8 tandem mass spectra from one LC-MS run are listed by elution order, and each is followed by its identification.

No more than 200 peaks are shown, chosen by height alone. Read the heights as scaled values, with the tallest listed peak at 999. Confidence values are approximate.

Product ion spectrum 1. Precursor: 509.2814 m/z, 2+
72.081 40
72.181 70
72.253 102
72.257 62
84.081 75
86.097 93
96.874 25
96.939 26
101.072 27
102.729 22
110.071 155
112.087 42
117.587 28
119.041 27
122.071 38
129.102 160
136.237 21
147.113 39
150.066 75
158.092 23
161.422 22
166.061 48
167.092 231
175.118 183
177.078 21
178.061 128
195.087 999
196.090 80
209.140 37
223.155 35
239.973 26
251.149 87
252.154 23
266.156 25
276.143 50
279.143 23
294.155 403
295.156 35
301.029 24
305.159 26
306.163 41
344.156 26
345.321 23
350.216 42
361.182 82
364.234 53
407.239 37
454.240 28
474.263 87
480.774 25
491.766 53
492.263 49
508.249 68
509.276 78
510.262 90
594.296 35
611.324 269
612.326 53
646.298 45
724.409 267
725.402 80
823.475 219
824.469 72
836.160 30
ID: GHVIHLGER (0.99)
Mods: none
Intensity explained: 68%
Bonds covered: 7 of 8
Protein match: Biotin carboxylase (accC, A0A0K2GCB2)
Protein positions: 219-227
Neutral mass: 1016.548 Da
Assigned peaks: y1 = 175.118, y3 = 361.182, y4 = 474.263, y5 = 611.324, y5(2+) = 306.163, y6 = 724.409, y7 = 823.475, y8(2+) = 480.774, b2 = 195.087, b3 = 294.155, b4 = 407.239, y1-NH3 = 158.092, y3-NH3 = 344.156, y5-NH3 = 594.296, b2-H2O = 177.078, b3-H2O = 276.143, a2 = 167.092, internal IH-CO = 223.155, internal IH = 251.149, internal HVI = 350.216, internal IHL = 364.234, Imm-V = 72.081, Imm-L/I = 86.097, Imm-H = 110.071, Imm-R-NH3 = 112.087, b2 M+1 = 196.090, internal IH M+1 = 252.154, b3 M+1 = 295.156, y5 M+1 = 612.326

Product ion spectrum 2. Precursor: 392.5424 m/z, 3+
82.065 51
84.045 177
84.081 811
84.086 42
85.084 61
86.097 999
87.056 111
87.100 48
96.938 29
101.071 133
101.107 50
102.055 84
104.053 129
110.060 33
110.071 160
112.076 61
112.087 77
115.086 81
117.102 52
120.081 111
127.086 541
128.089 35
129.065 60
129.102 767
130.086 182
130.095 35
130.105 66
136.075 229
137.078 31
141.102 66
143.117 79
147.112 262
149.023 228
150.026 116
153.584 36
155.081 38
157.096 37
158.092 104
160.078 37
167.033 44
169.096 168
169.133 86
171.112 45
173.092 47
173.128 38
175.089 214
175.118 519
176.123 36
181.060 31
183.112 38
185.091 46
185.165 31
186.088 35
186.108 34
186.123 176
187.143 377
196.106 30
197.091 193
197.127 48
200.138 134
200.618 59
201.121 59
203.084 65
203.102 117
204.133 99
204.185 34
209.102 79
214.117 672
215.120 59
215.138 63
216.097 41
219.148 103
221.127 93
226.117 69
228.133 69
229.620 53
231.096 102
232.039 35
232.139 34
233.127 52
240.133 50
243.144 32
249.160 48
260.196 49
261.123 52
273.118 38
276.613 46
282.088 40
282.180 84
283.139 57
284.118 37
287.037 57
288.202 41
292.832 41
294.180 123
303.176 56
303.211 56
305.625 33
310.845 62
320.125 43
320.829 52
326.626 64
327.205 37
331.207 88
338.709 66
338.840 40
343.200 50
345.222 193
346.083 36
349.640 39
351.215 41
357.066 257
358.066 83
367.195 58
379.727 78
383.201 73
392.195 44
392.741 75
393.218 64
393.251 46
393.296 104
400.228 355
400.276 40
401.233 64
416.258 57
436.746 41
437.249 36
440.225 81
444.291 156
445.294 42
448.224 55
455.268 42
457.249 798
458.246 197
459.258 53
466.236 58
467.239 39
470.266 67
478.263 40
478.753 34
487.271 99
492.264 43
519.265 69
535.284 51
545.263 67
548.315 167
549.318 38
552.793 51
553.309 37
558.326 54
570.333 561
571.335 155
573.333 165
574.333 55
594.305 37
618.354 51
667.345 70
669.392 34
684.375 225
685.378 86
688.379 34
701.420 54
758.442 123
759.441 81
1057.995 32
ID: AMTNGKEVGLR (0.99)
Mods: none
Intensity explained: 27%
Bonds covered: 10 of 10
Protein match: Putative Nitrite oxidoreductase, membrane subunit (NITMOv2_3624, A0A0K2GGE5)
Protein positions: 91-101
Neutral mass: 1174.605 Da
Assigned peaks: y1 = 175.118, y2 = 288.202, y3 = 345.222, y4 = 444.291, y5 = 573.333, y6 = 701.420, y6(2+) = 351.215, y7 = 758.442, y7(2+) = 379.727, y8(2+) = 436.746, y9(2+) = 487.271, y10(2+) = 552.793, b2 = 203.084, y1-NH3 = 158.092, y9-H2O(2+) = 478.263, y9-NH3(2+) = 478.753, a2 = 175.089, Imm-E-H2O = 84.045, Imm-K-NH3 = 84.081, Imm-L/I = 86.097, Imm-N = 87.056, Imm-K = 101.107, Imm-E = 102.055, Imm-M = 104.053, Imm-R-NH3 = 112.087, Imm-K-NH3 M+1 = 85.084, Imm-L/I M+1 = 87.100, y1 M+1 = 176.123, y8(2+) M+1 = 437.249, y4 M+1 = 445.294, y5 M+1 = 574.333, y7 M+1 = 759.441
Likely interfering peptide: VNIGPGAR, 2+, precursor 392.23. Ions: b2 = 214.117, y3 = 303.176, y4 = 400.228, y5 = 457.249, y6 = 570.333, y7 = 684.375

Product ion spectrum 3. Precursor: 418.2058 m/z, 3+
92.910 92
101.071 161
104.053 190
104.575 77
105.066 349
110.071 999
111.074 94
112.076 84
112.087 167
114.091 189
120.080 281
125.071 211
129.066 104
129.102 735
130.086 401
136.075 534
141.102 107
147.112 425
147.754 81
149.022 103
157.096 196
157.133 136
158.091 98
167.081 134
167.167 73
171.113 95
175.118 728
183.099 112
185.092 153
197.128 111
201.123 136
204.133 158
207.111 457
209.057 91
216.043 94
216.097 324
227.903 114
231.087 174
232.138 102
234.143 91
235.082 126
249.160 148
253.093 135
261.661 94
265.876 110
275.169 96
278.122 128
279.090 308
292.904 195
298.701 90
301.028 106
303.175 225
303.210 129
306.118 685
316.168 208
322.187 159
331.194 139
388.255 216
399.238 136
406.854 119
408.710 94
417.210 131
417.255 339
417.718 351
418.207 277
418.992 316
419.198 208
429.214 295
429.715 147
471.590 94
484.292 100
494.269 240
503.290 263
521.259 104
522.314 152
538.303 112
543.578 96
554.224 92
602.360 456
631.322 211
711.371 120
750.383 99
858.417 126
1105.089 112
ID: NPPSPEHGVYR (0.95)
Mods: none
Intensity explained: 24%
Bonds covered: 5 of 10
Protein match: Sulfatase-modifying factor enzyme-like domain-containing protein (NITMOv2_3646, A0A0K2GGF1)
Protein positions: 236-246
Neutral mass: 1251.596 Da
Assigned peaks: y1 = 175.118, y4 = 494.269, y5 = 631.322, y5(2+) = 316.168, y7(2+) = 429.214, y9(2+) = 521.259, y1-NH3 = 158.091, precursor(3+) = 418.207, Imm-H = 110.071, Imm-R-NH3 = 112.087, Imm-Y = 136.075, Imm-H M+1 = 111.074, y7(2+) M+1 = 429.715

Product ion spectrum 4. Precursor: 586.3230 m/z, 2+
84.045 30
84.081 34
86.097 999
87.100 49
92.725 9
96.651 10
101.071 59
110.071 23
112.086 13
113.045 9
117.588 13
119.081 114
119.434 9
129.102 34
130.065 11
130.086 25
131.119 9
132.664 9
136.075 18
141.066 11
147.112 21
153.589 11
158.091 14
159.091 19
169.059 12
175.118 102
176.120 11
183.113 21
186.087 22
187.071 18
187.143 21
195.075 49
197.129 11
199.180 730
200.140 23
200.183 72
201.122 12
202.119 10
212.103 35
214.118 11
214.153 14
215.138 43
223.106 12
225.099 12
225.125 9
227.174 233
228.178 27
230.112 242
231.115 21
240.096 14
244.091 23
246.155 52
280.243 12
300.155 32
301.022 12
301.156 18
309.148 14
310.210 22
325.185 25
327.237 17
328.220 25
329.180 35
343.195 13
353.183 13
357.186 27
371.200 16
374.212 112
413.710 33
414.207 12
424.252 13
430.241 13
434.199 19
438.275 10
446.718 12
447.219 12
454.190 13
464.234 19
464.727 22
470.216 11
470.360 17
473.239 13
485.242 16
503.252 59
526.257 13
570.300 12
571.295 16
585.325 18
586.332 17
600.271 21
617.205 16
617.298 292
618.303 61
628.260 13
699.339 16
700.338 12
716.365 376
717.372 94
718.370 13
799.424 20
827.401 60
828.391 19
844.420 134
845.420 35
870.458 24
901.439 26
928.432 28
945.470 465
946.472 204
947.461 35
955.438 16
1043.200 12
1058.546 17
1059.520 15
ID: LITQVNEQAR (0.99)
Mods: none
Intensity explained: 82%
Bonds covered: 9 of 9
Protein match: Signal recognition particle receptor FtsY (ftsY, A0A0K2GIP2)
Protein positions: 55-64
Neutral mass: 1170.631 Da
Assigned peaks: y1 = 175.118, y2 = 246.155, y3 = 374.212, y4 = 503.252, y5 = 617.298, y5(2+) = 309.148, y6 = 716.365, y7 = 844.420, y8 = 945.470, y8(2+) = 473.239, y9 = 1058.546, b2 = 227.174, b3 = 328.220, y1-NH3 = 158.091, y3-NH3 = 357.186, y4-H2O = 485.242, y5-NH3 = 600.271, y6-NH3 = 699.339, y7-NH3 = 827.401, y7-H2O(2+) = 413.710, y8-H2O(2+) = 464.234, y8-NH3(2+) = 464.727, b3-H2O = 310.210, a2 = 199.180, internal IT-CO = 187.143, internal IT-H2O = 197.129, internal TQ-CO = 202.119, internal TQ-H2O = 212.103, internal VN = 214.118, internal IT = 215.138, internal TQ = 230.112, internal NE = 244.091, internal ITQ-H2O = 325.185, internal TQV = 329.180, internal ITQ = 343.195, Imm-E-H2O = 84.045, Imm-L/I = 86.097, Imm-Q = 101.071, Imm-R-NH3 = 112.086, Imm-L/I M+1 = 87.100, y1 M+1 = 176.120, a2 M+1 = 200.183, b2 M+1 = 228.178, internal TQ M+1 = 231.115, y7-H2O(2+) M+1 = 414.207, y5 M+1 = 618.303, y6-NH3 M+1 = 700.338, y6 M+1 = 717.372, y6 M+2 = 718.370, y7 M+1 = 845.420, y8 M+1 = 946.472

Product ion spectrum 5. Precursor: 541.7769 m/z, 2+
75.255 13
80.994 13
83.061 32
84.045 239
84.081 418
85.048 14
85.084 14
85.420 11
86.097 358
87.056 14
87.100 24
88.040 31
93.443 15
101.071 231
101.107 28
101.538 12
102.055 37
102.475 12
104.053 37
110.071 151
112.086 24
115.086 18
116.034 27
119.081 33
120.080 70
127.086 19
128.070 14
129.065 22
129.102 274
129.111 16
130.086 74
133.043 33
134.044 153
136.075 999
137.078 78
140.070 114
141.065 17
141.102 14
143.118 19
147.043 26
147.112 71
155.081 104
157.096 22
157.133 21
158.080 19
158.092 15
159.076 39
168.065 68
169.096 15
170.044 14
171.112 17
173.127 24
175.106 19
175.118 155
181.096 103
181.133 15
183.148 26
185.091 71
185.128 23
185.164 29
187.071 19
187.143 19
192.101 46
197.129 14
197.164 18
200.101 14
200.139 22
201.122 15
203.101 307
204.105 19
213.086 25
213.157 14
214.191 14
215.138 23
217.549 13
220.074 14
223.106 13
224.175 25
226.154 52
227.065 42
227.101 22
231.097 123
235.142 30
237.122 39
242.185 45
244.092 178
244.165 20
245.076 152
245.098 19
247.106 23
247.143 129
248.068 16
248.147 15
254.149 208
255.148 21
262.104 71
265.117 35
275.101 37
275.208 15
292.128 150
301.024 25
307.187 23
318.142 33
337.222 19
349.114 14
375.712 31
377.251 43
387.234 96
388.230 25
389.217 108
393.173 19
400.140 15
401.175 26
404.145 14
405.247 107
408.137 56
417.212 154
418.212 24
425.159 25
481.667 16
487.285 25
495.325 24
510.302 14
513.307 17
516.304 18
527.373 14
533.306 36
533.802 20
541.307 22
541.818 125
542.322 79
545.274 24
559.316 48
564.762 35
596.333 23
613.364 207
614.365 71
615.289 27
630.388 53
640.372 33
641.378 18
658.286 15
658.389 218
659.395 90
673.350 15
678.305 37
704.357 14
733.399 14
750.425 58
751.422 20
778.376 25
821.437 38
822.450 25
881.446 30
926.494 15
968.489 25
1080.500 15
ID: KLYPGVYQD (0.99)
Mods: none
Intensity explained: 47%
Bonds covered: 6 of 8
Protein match: Response regulator (NITMOv2_1124, A0A0K2G9E1)
Protein positions: 204-212
Neutral mass: 1081.539 Da
Assigned peaks: y1 = 134.044, y2 = 262.104, y3 = 425.159, y6 = 678.305, b2 = 242.185, b3 = 405.247, b5 = 559.316, b6 = 658.389, y1-H2O = 116.034, y2-H2O = 244.092, y2-NH3 = 245.076, y3-NH3 = 408.137, b2-H2O = 224.175, b3-H2O = 387.234, b6-H2O = 640.372, a1 = 101.107, a2 = 214.191, a3 = 377.251, internal PGV = 254.149, internal YPG = 318.142, internal YPGV = 417.212, Imm-Q-NH3 = 84.045, Imm-K-NH3 = 84.081, Imm-L/I = 86.097, Imm-D = 88.040, Imm-Q = 101.071, Imm-Y = 136.075, Imm-Q-NH3 M+1 = 85.048, Imm-K-NH3 M+1 = 85.084, Imm-L/I M+1 = 87.100, Imm-Y M+1 = 137.078, y2-H2O M+1 = 245.098, internal YPGV M+1 = 418.212, b6-H2O M+1 = 641.378, b6 M+1 = 659.395

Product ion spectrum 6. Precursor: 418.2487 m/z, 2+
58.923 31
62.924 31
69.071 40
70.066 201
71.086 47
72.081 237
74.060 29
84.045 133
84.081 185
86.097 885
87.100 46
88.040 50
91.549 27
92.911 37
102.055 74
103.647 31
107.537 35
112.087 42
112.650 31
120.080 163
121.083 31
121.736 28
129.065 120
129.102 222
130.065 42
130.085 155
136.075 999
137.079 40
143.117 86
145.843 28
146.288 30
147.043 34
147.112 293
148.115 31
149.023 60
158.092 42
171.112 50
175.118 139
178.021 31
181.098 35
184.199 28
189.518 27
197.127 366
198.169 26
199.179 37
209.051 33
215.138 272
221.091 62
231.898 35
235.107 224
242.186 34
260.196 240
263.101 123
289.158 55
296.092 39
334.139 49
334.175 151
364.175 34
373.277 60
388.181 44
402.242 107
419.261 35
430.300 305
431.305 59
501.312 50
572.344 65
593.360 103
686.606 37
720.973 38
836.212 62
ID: EIYGLLK (0.99)
Mods: none
Intensity explained: 59%
Bonds covered: 5 of 6
Protein match: Type I restriction enzyme endonuclease subunit (NITMOv2_1464, A0A0K2GA96)
Protein positions: 92-98
Neutral mass: 834.483 Da
Assigned peaks: y1 = 147.112, y2 = 260.196, y3 = 373.277, y4 = 430.300, y5 = 593.360, y1-H2O = 129.102, y1-NH3 = 130.085, y2-H2O = 242.186, b3-H2O = 388.181, a1 = 102.055, a2 = 215.138, internal GL-CO = 143.117, internal GL = 171.112, internal YG = 221.091, internal IYG = 334.175, Imm-E-H2O = 84.045, Imm-K-NH3 = 84.081, Imm-L/I = 86.097, Imm-Y = 136.075, Imm-L/I M+1 = 87.100, Imm-Y M+1 = 137.079, y1 M+1 = 148.115, y4 M+1 = 431.305

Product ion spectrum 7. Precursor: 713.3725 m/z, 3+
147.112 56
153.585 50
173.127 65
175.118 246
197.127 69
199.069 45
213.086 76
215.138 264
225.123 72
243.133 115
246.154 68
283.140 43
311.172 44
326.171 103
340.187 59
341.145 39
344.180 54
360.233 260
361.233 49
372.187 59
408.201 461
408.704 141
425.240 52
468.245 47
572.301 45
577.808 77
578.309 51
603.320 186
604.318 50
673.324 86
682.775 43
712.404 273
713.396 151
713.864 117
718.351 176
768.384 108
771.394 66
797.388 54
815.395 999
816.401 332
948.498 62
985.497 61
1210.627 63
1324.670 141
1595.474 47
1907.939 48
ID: ELTVGDKAPELGIPDQDGKR (0.99)
Mods: none
Intensity explained: 72%
Bonds covered: 10 of 19
Protein match: thioredoxin-dependent peroxiredoxin (bcp, A0A0K2GAH9)
Protein positions: 4-23
Neutral mass: 2137.096 Da
Assigned peaks: y1 = 175.118, y3 = 360.233, y5 = 603.320, y6 = 718.351, y7 = 815.395, y7(2+) = 408.201, y9 = 985.497, y12 = 1324.670, y18(2+) = 948.498, b2 = 243.133, b3 = 344.180, b12 = 1210.627, b2-H2O = 225.123, b3-H2O = 326.171, b4-H2O = 425.240, b8-NH3 = 797.388, a2 = 215.138, internal PD = 213.086, internal PEL = 340.187, internal PDQ = 341.145, internal GDKA = 372.187, y3 M+1 = 361.233, y7(2+) M+1 = 408.704, y5 M+1 = 604.318, y7 M+1 = 816.401

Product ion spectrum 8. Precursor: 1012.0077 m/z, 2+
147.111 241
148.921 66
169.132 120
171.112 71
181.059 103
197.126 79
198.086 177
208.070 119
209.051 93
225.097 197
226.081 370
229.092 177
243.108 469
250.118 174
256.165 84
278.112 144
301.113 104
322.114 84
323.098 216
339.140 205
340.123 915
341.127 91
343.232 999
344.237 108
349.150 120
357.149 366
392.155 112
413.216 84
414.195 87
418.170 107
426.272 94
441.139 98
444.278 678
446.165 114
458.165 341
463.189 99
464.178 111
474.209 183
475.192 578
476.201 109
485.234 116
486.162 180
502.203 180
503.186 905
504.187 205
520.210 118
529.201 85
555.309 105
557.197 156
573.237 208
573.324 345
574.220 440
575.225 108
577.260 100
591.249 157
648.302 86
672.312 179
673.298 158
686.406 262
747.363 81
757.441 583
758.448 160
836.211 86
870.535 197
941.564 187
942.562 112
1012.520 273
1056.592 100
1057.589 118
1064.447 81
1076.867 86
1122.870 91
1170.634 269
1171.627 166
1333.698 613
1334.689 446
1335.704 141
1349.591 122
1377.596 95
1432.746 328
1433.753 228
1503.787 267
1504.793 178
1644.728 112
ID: QNNYAVYNDAIAIETPVK (0.99)
Mods: none
Intensity explained: 73%
Bonds covered: 15 of 17
Protein match: Putative Nitrite oxidoreductase, cytochrome c containing membrane subunit (NITMOv2_3640, A0A0K2GHE3)
Protein positions: 412-429
Neutral mass: 2022.001 Da
Assigned peaks: y1 = 147.111, y3 = 343.232, y4 = 444.278, y5 = 573.324, y6 = 686.406, y7 = 757.441, y8 = 870.535, y9 = 941.564, y10 = 1056.592, y11 = 1170.634, y12 = 1333.698, y13 = 1432.746, y14 = 1503.787, b2 = 243.108, b3 = 357.149, b4 = 520.210, b5 = 591.249, y4-H2O = 426.272, y5-H2O = 555.309, b2-H2O = 225.097, b2-NH3 = 226.081, b3-H2O = 339.140, b3-NH3 = 340.123, b4-H2O = 502.203, b4-NH3 = 503.186, b5-H2O = 573.237, b5-NH3 = 574.220, b6-H2O = 672.312, b6-NH3 = 673.298, b9-H2O = 1064.447, internal PV-CO = 169.132, internal AV = 171.112, internal PV = 197.126, internal NN = 229.092, internal NY-CO = 250.118, internal AIA = 256.165, internal NY = 278.112, internal NDA = 301.113, internal NYA = 349.150, internal NNY = 392.155, internal NDAI = 414.195, internal NNYA = 463.189, internal YNDA = 464.178, b3-NH3 M+1 = 341.127, y3 M+1 = 344.237, b4-NH3 M+1 = 504.187, b5-NH3 M+1 = 575.225, y7 M+1 = 758.448, y9 M+1 = 942.562, y10 M+1 = 1057.589, y13 M+1 = 1433.753, y14 M+1 = 1504.793

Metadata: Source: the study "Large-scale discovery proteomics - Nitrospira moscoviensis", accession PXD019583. Material from Nitrospira moscoviensis was analysed. Conditions of this sample: run type: fraction series; strain: M-1; genome: NZ_CP011801.1; material: cells; medium: NOB mineral salts medium with nitrite; setting: membrane bioreactor, steady state; extract: soluble protein fraction, high pH reversed-phase fractionated; fraction: high pH fraction 3. Proteolysis was carried out with trypsin. Acquisition instrument: Q Exactive.